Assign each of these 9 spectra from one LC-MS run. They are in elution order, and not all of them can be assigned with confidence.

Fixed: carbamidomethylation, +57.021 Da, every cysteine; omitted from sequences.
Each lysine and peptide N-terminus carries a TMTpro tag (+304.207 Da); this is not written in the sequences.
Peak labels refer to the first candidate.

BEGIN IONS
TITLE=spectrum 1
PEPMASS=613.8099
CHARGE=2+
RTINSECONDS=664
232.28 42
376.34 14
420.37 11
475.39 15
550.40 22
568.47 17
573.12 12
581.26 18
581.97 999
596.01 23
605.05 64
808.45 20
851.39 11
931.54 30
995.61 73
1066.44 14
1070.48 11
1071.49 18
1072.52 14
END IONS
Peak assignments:
232.28,y2
376.34,b1
475.39,b2
995.61,b7
605.05,prec-H2O^2
Putative peptide: AVGM[Oxidation]SNDGR
Assignment confidence: highly likely, 90%

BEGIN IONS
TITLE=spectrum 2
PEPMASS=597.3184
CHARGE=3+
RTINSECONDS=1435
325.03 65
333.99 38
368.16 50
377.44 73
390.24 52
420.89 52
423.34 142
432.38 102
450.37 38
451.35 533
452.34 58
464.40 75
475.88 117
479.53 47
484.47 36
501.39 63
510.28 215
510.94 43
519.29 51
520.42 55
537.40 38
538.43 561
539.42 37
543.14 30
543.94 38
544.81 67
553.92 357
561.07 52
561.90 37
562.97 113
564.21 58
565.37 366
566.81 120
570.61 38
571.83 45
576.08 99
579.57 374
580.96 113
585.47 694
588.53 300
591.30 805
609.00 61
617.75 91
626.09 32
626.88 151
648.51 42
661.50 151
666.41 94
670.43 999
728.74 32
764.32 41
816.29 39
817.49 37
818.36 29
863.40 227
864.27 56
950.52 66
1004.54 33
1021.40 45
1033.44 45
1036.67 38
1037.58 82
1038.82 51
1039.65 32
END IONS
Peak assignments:
451.35,y1
538.43,y2
666.41,y3
420.89,y5^2
464.40,y6^2
764.32,b4
863.40,b5
432.38,b5^2
950.52,b6
475.88,b6^2
1037.58,b7
519.29,b7^2
562.97,b8^2
626.88,b9^2
670.43,b10^2
423.34,b5-H2O^2
510.28,b7-H2O^2
553.92,b8-H2O^2
617.75,b9-H2O^2
661.50,b10-H2O^2
591.30,prec-H2O^3
452.34,y1 iso1
539.42,y2 iso1
864.27,b5 iso1
Putative peptide: EDQSVSSSQSK
Assignment confidence: almost certain, 99%

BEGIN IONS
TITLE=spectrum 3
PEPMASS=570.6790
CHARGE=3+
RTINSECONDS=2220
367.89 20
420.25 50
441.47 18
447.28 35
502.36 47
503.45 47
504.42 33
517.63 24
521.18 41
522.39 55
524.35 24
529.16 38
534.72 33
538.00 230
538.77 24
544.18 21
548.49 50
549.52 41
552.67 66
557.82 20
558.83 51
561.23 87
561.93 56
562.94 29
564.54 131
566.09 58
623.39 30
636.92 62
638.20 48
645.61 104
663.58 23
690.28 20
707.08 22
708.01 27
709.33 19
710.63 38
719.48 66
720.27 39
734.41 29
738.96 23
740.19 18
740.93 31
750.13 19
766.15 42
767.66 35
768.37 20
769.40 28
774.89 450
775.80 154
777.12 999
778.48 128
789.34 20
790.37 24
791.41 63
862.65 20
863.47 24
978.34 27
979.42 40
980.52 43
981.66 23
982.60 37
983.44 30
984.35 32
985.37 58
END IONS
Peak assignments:
564.54,y2
645.61,y3-H2O or b3-H2O
Putative peptide: CVVVGNGGVLK
Assignment confidence: about even, 40%
Competing matches: DGSVAIASKPR isolated at M+1, less likely, 25%

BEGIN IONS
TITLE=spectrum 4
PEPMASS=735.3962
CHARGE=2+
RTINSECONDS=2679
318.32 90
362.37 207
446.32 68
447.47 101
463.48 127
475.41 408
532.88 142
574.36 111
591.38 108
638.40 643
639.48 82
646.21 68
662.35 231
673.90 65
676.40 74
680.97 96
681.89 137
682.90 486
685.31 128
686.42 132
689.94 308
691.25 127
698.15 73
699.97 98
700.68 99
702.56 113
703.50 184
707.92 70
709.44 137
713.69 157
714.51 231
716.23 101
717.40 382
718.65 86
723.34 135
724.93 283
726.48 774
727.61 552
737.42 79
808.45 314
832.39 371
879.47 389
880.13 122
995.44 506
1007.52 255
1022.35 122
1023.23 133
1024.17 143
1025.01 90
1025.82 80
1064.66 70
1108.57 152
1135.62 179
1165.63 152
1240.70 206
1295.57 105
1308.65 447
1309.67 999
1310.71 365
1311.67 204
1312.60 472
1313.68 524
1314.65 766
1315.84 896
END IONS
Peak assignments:
591.38,y5
662.35,y6
832.39,y8
995.44,y9
1108.57,y10
362.37,b1
475.41,b2
638.40,b3
737.42,b4
808.45,b5
879.47,b6
1007.52,b7
1064.66,b8
1135.62,b9
1295.57,b10
446.32,y4-NH3
709.44,a4
726.48,prec-H2O^2
639.48,b3 iso1
Putative peptide: GLYVAAQGACR
Assignment confidence: almost certain, 99%

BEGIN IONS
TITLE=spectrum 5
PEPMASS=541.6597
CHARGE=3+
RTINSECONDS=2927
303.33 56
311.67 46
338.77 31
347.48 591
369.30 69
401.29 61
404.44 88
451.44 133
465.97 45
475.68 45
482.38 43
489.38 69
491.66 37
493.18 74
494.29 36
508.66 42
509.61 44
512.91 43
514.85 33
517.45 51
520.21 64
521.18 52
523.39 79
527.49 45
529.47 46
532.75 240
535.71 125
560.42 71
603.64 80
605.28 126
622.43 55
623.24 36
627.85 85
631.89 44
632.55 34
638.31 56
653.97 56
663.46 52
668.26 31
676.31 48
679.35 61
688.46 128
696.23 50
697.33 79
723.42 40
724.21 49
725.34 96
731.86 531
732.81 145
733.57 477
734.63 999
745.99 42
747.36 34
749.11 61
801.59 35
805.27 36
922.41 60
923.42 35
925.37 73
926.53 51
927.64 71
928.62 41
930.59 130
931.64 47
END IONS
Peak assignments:
369.30,y3
622.43,y5
347.48,y6^2
532.75,y9^2
603.64,y11^2
489.38,b2
560.42,b3
688.46,b4
801.59,b5
930.59,b6
627.85,b9^2
725.34,b11^2
535.71,prec-H2O^3
931.64,b6 iso1
Putative peptide: LAAQLEAPRPPR
Assignment confidence: almost certain, 99%

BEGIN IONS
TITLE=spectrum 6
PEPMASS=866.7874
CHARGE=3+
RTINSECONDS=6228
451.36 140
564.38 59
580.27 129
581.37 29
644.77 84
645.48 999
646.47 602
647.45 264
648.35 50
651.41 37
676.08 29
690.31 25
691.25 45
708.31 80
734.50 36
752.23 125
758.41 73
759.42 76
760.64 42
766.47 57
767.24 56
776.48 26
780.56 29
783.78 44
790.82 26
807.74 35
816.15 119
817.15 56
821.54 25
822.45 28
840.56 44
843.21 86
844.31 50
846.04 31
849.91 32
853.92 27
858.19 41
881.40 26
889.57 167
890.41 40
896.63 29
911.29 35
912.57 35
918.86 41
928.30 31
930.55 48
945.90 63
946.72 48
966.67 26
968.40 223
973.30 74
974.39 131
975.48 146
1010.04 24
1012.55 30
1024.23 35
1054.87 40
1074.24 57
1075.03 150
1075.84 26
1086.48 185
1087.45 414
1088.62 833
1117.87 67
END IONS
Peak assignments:
451.36,y1
580.27,y2
708.31,y3
968.40,y5
974.39,y14^2
651.41,b3
752.23,b4
816.15,b12^2
889.57,b13^2
581.37,y2 iso1
Putative peptide: QAFTPSSTMM[Oxidation]EVFLQEK
Assignment confidence: about even, 45%
Competing matches: QAFTPSSTM[Oxidation]MEVFLQEK, about even, 40%

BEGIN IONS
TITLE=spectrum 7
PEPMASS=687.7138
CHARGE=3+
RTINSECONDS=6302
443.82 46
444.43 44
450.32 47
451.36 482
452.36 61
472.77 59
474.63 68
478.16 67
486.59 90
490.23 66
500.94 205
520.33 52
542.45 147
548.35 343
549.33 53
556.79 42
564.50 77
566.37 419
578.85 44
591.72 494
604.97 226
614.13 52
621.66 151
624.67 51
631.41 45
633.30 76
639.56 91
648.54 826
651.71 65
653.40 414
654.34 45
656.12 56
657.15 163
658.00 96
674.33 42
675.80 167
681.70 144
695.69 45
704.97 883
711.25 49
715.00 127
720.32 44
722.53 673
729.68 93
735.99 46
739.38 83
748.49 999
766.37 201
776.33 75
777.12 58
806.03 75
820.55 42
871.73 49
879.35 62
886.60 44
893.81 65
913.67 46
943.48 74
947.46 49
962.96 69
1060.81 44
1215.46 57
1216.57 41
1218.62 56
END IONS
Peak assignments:
451.36,y1
566.37,y2
653.40,y3
766.37,y4
542.45,b6^2
591.72,b7^2
648.54,b8^2
704.97,b9^2
748.49,b10^2
639.56,b8-H2O^2
739.38,b10-H2O^2
681.70,prec-H2O^3
452.36,y1 iso1
654.34,y3 iso1
Putative peptide: EYEEVEVLLSDK
Assignment confidence: almost certain, 99%

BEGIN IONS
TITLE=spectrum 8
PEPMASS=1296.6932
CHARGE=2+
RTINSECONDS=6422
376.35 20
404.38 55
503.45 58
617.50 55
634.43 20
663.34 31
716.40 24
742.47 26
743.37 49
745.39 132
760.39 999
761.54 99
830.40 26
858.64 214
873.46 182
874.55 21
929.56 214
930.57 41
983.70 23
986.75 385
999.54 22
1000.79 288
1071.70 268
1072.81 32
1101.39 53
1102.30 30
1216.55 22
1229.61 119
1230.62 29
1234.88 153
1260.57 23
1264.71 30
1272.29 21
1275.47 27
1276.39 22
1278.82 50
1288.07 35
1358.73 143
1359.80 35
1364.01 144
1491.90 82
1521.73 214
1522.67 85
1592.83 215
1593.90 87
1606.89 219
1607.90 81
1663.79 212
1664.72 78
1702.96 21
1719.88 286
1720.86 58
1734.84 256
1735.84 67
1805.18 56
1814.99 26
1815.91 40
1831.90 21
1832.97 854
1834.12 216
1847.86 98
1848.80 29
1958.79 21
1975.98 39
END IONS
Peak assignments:
663.34,y6
760.39,y7
873.46,y8
986.75,y9
1229.61,y11
1358.73,y12
1521.73,y13
1592.83,y14
1663.79,y15
1734.84,y16
1847.86,y17
1975.98,y18
404.38,b1
503.45,b2
617.50,b3
745.39,b4
858.64,b5
929.56,b6
1000.79,b7
1071.70,b8
1234.88,b9
1491.90,b11
1606.89,b12
1719.88,b13
1832.97,b14
742.47,y7-H2O
743.37,y7-NH3
983.70,b7-NH3
1702.96,b13-NH3
1814.99,b14-H2O
1815.91,b14-NH3
376.35,a1
874.55,y8 iso1
930.57,b6 iso1
1072.81,b8 iso1
1230.62,y11 iso1
1359.80,y12 iso1
1522.67,y13 iso1
1593.90,y14 iso1
1607.90,b12 iso1
1664.72,y15 iso1
1720.86,b13 iso1
1735.84,y16 iso1
1834.12,b14 iso1
1848.80,y17 iso1
Putative peptide: VVNQLAAAYEQDLLPGGCTLR
Assignment confidence: almost certain, 99%

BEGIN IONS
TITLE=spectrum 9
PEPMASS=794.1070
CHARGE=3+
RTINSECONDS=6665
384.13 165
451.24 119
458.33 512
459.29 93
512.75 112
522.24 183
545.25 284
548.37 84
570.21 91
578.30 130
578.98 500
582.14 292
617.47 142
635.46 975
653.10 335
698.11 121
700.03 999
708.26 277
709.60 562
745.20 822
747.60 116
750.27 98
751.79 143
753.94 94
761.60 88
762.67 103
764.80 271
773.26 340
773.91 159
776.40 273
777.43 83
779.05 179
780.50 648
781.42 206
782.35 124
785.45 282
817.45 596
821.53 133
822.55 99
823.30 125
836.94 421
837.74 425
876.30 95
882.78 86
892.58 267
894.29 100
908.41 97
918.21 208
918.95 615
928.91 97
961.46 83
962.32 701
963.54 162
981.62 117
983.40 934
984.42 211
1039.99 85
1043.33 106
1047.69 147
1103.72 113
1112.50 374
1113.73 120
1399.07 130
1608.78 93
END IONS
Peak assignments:
458.33,y4
545.25,y5
708.26,y6
821.53,y7
892.58,y8
753.94,y15^2
653.10,b10^2
709.60,b11^2
745.20,b12^2
780.50,b13^2
836.94,b14^2
918.95,b15^2
962.32,b16^2
1103.72,b19^2
981.62,b17-H2O^2
459.29,y4 iso1
Putative peptide: MLVEPACGAALAAIYSGLLR
Assignment confidence: highly likely, 90%

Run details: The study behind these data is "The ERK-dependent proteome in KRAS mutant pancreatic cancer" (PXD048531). Sample origin: Homo sapiens. Recorded for this sample: material: cultured cells; health: pancreatic ductal adenocarcinoma (KRAS mutant); extract: total peptides (global proteome); multiplexed conditions: SCH772984 1 uM vs vehicle (DMSO), 1 h and 24 h; fraction: 8. Peptides were produced with trypsin as the protease. Mass spectrometer: Orbitrap Fusion Lumos. Fragmentation method: CID. Fragment m/z values are accurate only to about 0.5.